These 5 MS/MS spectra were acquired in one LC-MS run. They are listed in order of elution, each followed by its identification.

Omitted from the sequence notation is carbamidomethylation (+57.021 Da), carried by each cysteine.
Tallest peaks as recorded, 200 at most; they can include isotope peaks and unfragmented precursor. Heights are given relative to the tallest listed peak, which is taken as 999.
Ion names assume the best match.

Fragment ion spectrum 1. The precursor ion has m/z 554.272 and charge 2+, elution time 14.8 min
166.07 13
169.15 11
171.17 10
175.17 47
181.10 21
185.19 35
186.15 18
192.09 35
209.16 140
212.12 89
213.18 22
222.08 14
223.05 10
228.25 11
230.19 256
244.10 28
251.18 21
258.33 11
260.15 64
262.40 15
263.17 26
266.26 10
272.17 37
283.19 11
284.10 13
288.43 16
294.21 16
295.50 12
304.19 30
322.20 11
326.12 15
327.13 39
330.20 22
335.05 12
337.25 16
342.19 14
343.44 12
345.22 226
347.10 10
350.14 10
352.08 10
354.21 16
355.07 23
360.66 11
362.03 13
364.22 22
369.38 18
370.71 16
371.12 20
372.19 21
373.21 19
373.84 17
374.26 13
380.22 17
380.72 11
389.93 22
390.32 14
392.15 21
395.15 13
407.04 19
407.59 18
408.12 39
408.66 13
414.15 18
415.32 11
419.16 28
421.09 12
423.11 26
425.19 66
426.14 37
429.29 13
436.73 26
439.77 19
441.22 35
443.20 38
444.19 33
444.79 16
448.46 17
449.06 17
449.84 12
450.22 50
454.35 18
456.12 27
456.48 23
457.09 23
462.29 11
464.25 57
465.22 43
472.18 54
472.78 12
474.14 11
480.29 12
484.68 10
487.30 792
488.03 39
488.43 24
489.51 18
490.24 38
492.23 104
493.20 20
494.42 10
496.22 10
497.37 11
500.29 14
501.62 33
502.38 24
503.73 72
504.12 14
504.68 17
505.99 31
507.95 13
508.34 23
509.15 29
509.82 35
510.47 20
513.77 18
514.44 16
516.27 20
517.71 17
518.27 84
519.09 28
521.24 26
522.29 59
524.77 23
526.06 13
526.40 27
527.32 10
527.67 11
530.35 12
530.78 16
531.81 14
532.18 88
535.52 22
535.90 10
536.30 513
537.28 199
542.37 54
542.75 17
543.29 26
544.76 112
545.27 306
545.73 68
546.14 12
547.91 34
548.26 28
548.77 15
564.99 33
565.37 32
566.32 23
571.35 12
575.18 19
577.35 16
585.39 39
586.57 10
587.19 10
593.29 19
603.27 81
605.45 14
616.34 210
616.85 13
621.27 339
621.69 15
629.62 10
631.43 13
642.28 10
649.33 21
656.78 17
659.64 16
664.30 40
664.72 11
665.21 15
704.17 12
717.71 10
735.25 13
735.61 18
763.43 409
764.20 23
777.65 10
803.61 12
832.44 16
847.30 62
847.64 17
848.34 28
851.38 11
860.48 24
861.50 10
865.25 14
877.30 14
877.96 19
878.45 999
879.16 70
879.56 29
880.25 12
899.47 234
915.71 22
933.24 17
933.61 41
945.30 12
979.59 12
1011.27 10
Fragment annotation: 878.45 (y7), 487.30 (y4), 763.43 (y6), 621.27 (b5), 545.27 (prec-H2O 2+), 230.19 (b2), 345.22 (b3), 616.34 (y5), 492.23 (b4), 212.12 (b2-H2O), 603.27 (b5-H2O), 175.17 (y1), 327.13 (b3-H2O), 860.48 (y7-H2O), 372.19 (y3-H2O), 493.20 (b4 isotope), 861.50 (y7-H2O isotope)
Sequences that fit:
* TKDFEPSQR [0.99]
Molecular formula: C47H74N14O17 | Theoretical neutral mass: 1106.5356 Da | Share of listed intensity explained: 44% | Protein: Uncharacterized protein (AB1Y20_000749, A0AB34K9F6) | Protein's organism: Prymnesium parvum | Residues the ladder does not order: T1-K2, P6-Q8

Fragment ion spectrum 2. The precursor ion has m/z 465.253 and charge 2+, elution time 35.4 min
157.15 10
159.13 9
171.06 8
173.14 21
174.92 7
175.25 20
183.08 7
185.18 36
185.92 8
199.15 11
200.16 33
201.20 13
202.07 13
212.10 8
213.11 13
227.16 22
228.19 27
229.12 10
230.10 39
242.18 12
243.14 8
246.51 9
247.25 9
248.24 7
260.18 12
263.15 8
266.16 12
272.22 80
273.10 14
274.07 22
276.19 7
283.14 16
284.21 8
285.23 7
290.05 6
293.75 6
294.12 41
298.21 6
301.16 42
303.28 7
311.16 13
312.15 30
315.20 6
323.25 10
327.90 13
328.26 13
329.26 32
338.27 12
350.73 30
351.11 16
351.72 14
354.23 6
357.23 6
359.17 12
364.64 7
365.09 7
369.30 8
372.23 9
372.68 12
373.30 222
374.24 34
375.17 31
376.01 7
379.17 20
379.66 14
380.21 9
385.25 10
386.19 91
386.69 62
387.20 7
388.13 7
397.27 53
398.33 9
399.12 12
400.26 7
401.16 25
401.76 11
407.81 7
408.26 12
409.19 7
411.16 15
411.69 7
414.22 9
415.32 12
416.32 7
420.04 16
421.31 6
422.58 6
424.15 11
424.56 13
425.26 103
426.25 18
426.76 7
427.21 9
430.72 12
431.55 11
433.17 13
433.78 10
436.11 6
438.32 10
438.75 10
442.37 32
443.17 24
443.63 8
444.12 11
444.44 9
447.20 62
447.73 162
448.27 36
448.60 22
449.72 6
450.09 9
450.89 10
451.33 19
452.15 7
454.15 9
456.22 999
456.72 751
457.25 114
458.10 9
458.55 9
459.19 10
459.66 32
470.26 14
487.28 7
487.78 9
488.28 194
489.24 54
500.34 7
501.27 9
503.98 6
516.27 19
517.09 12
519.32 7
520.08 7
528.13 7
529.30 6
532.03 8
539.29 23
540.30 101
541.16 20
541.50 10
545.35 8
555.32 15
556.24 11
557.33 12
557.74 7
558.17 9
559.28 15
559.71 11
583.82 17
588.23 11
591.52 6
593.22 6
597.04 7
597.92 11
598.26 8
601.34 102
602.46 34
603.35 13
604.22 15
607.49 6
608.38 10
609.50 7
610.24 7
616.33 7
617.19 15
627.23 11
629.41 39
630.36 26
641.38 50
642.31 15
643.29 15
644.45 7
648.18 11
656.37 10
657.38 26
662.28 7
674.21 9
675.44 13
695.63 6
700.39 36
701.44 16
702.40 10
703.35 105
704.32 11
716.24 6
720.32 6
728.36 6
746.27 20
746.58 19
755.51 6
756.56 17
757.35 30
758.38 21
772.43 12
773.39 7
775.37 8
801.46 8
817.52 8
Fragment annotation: 456.22 (prec-H2O 2+), 373.30 (y3), 488.28 (y4), 425.26 (b4-NH3), 601.34 (y5), 540.30 (b5-NH3), 272.22 (y2), 489.24 (y4 isotope), 641.38 (b6-NH3), 230.10 (b2), 700.39 (y6), 602.46 (y5 isotope), 374.24 (y3 isotope), 442.37 (b4), 329.26 (b3), 350.73 (y6 2+), 312.15 (b3-NH3), 539.29 (b5-H2O), 541.16 (b5-NH3 isotope), 426.25 (b4-NH3 isotope), 701.44 (y6 isotope), 642.31 (b6-NH3 isotope)
Sequences that fit:
* QTVLDTPR [0.99]
Molecular formula: C39H68N12O14 | Theoretical neutral mass: 928.4978 Da | Share of listed intensity explained: 40% | Protein: PH domain-containing protein (AB1Y20_013405, A0AB34IIZ9) | Protein's organism: Prymnesium parvum | Residues the ladder does not order: Q1-T2, P7-R8

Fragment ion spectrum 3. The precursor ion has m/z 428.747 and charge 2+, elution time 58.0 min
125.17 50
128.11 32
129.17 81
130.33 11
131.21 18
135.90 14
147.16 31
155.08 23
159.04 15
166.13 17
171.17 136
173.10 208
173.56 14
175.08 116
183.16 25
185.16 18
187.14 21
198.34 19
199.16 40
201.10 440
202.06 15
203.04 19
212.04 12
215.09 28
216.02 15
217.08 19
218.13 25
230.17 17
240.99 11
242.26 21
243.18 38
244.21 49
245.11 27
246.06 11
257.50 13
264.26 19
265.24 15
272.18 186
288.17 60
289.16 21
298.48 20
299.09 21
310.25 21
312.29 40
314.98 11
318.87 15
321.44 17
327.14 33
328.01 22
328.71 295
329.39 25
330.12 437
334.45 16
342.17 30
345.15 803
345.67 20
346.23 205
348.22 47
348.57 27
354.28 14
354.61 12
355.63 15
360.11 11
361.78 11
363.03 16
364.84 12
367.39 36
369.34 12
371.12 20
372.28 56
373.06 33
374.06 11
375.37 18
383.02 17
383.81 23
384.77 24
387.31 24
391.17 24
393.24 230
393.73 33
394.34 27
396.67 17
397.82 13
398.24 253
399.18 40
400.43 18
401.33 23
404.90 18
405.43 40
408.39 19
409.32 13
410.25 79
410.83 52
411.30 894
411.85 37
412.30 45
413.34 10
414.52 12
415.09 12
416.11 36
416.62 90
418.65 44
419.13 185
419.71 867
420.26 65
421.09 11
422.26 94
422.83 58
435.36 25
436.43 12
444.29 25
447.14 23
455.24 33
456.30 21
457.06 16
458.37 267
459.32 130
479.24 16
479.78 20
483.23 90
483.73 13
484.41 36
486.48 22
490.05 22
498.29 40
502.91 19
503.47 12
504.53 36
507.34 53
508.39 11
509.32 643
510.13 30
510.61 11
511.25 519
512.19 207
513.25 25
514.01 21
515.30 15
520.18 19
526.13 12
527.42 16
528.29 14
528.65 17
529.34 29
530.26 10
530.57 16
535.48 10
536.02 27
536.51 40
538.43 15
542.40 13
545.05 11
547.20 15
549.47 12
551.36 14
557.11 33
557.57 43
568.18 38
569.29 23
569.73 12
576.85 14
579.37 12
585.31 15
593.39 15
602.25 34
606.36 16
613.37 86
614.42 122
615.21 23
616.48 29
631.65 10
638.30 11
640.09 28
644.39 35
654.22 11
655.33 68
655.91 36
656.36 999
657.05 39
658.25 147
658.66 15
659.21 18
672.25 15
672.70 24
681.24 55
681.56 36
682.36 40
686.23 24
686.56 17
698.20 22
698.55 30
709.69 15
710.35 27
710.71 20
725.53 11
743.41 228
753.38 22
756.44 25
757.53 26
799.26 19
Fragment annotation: 656.36 (y6), 419.71 (prec-H2O 2+), 509.32 (y5), 201.10 (b2), 330.12 (b3-H2O), 328.71 (y6 2+), 743.41 (y7), 173.10 (a2), 613.37 (b6), 129.17 (y1-H2O), 244.21 (y2), 348.22 (b3), 147.16 (y1), 510.13 (y5 isotope), 710.35 (b7), 183.16 (b2-H2O)
Sequences that fit:
* LSFPPAPK [0.95]
Molecular formula: C42H65N9O10 | Theoretical neutral mass: 855.4854 Da | Share of listed intensity explained: 34% | Protein: Ankyrin repeat domain-containing protein (AB1Y20_021219, A0AB34JKX2) | Protein's organism: Prymnesium parvum | Residues the ladder does not order: P4-A6

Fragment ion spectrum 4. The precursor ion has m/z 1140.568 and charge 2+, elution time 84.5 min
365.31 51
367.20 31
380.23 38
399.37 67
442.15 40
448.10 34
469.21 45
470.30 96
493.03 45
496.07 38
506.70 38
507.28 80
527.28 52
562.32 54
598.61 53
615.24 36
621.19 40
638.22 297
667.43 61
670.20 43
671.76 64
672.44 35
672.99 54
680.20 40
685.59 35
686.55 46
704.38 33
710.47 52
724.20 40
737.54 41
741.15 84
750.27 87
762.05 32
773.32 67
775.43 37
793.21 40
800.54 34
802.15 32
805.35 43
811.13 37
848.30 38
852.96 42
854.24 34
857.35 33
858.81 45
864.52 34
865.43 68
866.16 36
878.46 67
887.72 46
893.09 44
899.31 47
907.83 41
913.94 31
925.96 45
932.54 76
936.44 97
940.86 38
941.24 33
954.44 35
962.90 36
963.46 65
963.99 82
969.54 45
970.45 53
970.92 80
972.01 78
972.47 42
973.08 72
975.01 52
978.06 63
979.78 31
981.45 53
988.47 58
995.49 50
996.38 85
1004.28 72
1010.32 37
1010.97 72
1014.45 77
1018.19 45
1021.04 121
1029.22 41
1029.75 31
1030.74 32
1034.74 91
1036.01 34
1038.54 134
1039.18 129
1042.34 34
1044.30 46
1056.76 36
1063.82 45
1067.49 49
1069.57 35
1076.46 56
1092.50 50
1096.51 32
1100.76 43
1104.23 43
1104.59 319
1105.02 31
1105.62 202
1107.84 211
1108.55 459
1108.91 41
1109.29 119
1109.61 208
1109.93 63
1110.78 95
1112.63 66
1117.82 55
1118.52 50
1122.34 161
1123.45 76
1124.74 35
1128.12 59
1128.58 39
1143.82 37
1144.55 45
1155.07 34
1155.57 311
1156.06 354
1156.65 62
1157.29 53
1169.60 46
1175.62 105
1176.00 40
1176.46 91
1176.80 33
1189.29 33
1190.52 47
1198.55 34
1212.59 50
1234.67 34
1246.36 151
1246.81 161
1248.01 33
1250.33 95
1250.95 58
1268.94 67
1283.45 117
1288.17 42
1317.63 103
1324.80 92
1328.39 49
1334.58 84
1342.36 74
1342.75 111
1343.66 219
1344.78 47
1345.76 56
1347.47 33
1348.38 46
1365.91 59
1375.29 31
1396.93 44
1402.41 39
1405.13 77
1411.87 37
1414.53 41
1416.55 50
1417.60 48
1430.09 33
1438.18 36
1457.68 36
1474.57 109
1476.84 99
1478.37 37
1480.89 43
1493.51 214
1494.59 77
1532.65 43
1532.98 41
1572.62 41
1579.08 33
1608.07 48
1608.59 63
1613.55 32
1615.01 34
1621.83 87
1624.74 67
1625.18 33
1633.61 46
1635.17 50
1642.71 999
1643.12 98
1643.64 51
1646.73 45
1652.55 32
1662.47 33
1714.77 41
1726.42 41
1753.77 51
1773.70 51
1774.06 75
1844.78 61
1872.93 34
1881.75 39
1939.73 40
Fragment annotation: 1642.71 (y17), 1104.59 (y11), 638.22 (b7), 1246.81 (y13), 1021.04 (y21 2+), 1175.62 (y12), 1317.63 (y14), 936.44 (y9), 1034.74 (b11), 507.28 (b6), 865.43 (y8), 864.52 (b9), 1248.01 (y13 isotope)
Sequences that fit:
* APAPVAMPEVAAAPAASMTEAQAK [0.98]
Molecular formula: C98H162N26O32S2 | Theoretical neutral mass: 2279.1290 Da | Share of listed intensity explained: 18% | Protein: Uncharacterized protein (AB1Y20_006773, A0AB34IZA0) | Protein's organism: Prymnesium parvum | Residues the ladder does not order: A1-A3, P4-A6, P8-E9, P14-A15, S17-K24

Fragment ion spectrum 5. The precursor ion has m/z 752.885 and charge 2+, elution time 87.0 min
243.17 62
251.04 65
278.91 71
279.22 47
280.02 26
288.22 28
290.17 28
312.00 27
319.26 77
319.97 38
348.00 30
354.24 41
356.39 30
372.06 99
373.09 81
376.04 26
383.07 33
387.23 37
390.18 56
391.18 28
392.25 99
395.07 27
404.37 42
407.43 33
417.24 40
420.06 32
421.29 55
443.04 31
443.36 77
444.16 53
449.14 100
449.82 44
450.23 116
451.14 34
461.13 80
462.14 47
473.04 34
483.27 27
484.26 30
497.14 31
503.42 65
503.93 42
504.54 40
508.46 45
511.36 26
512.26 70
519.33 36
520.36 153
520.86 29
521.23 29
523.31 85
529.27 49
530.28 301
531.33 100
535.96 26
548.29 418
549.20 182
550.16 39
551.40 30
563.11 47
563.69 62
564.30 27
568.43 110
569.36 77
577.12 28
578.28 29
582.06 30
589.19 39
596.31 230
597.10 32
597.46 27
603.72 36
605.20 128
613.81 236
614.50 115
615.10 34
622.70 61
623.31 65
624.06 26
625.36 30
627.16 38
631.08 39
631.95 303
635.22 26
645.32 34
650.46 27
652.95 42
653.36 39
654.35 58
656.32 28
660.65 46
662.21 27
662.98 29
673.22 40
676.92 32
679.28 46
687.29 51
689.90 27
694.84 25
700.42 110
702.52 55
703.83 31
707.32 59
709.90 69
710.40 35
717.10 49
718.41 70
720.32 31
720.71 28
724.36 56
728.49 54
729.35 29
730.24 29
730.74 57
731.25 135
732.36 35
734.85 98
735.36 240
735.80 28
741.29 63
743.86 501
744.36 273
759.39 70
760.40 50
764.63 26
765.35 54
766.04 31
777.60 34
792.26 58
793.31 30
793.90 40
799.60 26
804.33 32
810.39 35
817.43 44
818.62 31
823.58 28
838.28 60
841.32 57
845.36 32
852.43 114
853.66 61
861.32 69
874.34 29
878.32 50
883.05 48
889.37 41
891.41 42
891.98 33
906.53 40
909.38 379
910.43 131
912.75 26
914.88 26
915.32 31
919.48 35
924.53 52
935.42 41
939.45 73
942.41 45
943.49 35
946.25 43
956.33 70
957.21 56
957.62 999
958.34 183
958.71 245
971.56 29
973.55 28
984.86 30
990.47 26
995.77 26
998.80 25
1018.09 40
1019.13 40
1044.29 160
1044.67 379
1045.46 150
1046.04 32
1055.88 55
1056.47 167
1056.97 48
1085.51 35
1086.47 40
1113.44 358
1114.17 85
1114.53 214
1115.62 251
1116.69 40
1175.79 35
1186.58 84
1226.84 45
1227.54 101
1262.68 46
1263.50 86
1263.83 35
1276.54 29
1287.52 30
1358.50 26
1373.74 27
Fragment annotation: 957.62 (y9), 743.86 (prec-H2O 2+), 548.29 (b5), 1044.67 (y10), 631.95 (y12 2+), 530.28 (b5-H2O), 1115.62 (y11), 549.20 (b5 isotope), 520.36 (a5), 450.23 (y4), 531.33 (b5-H2O isotope), 1186.58 (b11), 319.26 (y3), 243.17 (b2), 390.18 (b3), 924.53 (b9-H2O), 1262.68 (y12), 1116.69 (y11 isotope), 451.14 (y4 isotope)
Sequences that fit:
* EIFASPTPVIMDGK [0.99]
Molecular formula: C68H109N15O21S | Theoretical neutral mass: 1503.7643 Da | Share of listed intensity explained: 28% | Protein: Uncharacterized protein (AB1Y20_023415, A0AB34JFE1) | Protein's organism: Prymnesium parvum | Residues the ladder does not order: E1-I2, P6-I10, D12-K14

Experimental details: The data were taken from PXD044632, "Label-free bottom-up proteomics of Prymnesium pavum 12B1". Organism(s): Prymnesium parvum. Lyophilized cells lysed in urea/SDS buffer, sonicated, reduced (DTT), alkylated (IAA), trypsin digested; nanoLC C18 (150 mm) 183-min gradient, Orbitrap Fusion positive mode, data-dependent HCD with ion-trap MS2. Proteolysis was carried out with trypsin. Acquisition details: instrument Orbitrap Fusion, fragmentation CID. Fragment m/z values are accurate only to about 0.5.